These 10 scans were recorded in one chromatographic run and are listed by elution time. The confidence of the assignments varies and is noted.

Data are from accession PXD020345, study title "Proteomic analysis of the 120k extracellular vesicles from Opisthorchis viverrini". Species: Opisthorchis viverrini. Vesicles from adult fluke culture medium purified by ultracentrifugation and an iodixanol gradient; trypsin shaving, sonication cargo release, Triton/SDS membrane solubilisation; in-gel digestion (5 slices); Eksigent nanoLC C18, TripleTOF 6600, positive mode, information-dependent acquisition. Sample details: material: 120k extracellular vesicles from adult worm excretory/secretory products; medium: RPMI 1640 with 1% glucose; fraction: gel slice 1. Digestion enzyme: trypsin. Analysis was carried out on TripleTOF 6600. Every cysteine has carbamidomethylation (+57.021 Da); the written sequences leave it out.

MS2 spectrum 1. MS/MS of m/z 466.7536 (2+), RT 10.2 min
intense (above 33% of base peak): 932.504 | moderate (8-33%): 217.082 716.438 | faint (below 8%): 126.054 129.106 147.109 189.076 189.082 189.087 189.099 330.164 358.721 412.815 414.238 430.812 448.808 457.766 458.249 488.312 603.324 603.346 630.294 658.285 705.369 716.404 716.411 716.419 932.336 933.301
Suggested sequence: SEIDNVKK - 55%
Ion assignments: 488.31 (y4), 603.35 (y5), 716.44 (y6), 358.72 (y6 2+), 217.08 (b2), 330.16 (b3), 414.24 (y7-H2O 2+), 189.09 (a2), 458.25 (parent-NH3 2+), 932.50 (parent)

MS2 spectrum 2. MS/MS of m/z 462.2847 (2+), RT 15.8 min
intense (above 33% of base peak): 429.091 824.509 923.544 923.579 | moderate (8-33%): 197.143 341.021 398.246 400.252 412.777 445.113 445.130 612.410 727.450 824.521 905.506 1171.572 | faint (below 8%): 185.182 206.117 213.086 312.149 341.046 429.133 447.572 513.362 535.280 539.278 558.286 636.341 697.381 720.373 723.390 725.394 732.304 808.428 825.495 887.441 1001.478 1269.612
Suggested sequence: VPDVIRPK - 90%
Ion assignments: 612.41 (y5), 727.45 (y6), 824.51 (y7), 312.15 (b3)

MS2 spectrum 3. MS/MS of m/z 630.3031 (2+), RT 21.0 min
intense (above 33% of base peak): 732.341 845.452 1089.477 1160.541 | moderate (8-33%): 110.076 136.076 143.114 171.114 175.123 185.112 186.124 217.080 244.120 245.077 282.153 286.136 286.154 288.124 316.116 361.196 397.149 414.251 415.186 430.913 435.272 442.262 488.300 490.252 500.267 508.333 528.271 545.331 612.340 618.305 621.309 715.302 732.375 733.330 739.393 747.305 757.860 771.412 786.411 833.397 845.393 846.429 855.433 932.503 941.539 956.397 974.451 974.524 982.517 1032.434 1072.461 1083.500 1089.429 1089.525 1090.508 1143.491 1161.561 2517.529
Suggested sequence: VADEINQEWR - 99%
Ion assignments: 361.20 (y2), 618.31 (y4), 732.34 (y5), 974.45 (y7), 1089.48 (y8), 1160.54 (y9), 171.11 (b2), 286.14 (b3), 415.19 (b4), 528.27 (b5), 715.30 (y5-NH3), 1072.46 (y8-NH3), 1143.49 (y9-NH3), 621.31 (parent-H2O 2+), 316.12 (int(ADE))

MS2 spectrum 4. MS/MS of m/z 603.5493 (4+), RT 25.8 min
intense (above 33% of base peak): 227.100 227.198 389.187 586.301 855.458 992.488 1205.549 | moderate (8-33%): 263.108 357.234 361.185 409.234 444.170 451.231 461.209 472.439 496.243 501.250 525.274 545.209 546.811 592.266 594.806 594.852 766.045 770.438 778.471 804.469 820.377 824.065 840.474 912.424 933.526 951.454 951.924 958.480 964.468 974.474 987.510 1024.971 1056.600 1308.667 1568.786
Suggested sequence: unknown

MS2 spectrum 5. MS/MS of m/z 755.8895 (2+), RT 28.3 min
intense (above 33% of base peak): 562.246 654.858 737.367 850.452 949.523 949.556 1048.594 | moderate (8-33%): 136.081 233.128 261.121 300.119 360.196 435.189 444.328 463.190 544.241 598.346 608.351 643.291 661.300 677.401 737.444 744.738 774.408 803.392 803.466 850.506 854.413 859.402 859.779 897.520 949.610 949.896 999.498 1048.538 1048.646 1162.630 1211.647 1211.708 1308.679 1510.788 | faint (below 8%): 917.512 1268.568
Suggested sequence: SDPYVVIEYQGLK - 99%
Ion assignments: 608.35 (y5), 737.37 (y6), 850.45 (y7), 949.52 (y8), 1048.59 (y9), 1211.65 (y10), 654.86 (y11 2+), 300.12 (b3), 463.19 (b4), 562.25 (b5), 774.41 (b7), 360.20 (y6-H2O 2+), 544.24 (b5-H2O), 643.29 (b6-H2O), 233.13 (int(PY-CO)), 261.12 (int(PY))

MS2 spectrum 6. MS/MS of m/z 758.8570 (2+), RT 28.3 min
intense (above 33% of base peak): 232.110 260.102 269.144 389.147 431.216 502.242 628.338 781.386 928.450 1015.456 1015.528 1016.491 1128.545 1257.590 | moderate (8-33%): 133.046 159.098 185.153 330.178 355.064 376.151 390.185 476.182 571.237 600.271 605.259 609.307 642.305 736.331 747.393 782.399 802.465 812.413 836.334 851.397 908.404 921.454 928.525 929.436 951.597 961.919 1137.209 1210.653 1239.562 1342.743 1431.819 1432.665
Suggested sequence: CVELSFGGVTEYR - 90%
Ion assignments: 781.39 (y7), 928.45 (y8), 1257.59 (y11), 260.10 (b2), 389.15 (b3), 502.24 (b4), 736.33 (b6), 232.11 (a2)

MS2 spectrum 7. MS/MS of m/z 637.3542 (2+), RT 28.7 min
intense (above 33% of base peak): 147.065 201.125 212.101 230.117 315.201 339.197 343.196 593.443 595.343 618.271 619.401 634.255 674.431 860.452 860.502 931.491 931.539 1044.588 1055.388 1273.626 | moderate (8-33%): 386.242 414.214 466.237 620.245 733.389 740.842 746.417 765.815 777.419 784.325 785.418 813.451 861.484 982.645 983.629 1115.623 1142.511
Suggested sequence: ASAIAGEVLSSIR - 90%
Ion assignments: 674.43 (y6), 860.50 (y8), 931.54 (y9), 1044.59 (y10), 1115.62 (y11), 230.12 (b3), 343.20 (b4), 212.10 (b3-H2O)

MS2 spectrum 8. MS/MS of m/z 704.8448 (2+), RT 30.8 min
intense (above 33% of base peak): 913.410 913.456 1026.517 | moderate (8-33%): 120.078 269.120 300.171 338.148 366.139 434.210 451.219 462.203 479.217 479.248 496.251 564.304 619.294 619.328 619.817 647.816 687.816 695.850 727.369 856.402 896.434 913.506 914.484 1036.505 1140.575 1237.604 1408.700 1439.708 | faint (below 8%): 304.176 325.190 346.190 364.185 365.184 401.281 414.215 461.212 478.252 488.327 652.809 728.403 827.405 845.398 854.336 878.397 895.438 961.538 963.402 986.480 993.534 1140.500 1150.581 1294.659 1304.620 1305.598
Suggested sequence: NGPNLGEYLFER - 99%
Ion assignments: 451.22 (y3), 564.30 (y4), 727.37 (y5), 856.40 (y6), 913.46 (y7), 1026.52 (y8), 1140.58 (y9), 1237.60 (y10), 1294.66 (y11), 647.82 (y11 2+), 269.12 (b3), 496.25 (b5), 434.21 (y3-NH3), 895.44 (y7-H2O), 366.14 (b4-NH3), 479.22 (b5-NH3), 695.85 (parent-H2O 2+), 120.08 (imm(F))

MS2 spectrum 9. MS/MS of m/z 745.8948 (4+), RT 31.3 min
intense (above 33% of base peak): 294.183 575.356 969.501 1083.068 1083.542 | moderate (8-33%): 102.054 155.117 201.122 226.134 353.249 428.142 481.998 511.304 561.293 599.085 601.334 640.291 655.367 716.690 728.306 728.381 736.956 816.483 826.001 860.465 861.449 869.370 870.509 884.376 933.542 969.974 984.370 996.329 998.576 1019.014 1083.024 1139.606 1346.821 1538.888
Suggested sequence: VENGDKDDIETNLLRPAGVQLQPAIFK - 90%
Ion assignments: 294.18 (y2), 575.36 (y5), 816.48 (y7), 826.00 (y15 2+), 933.54 (y17 2+), 1019.01 (b19 2+), 1083.02 (b20 2+), 1139.61 (b21 2+), 201.12 (a2), 102.05 (imm(E))

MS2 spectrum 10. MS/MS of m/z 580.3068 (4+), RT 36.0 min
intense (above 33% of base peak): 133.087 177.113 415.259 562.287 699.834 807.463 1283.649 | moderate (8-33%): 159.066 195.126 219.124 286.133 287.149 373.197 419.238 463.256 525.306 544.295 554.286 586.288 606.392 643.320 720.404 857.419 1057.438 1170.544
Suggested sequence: FRAEHEESALLDLSDLVFVK - 90%
Ion assignments: 807.46 (y7), 1170.54 (b10), 1283.65 (b11), 699.83 (b12 2+), 857.42 (b15 2+), 287.15 (b2-NH3)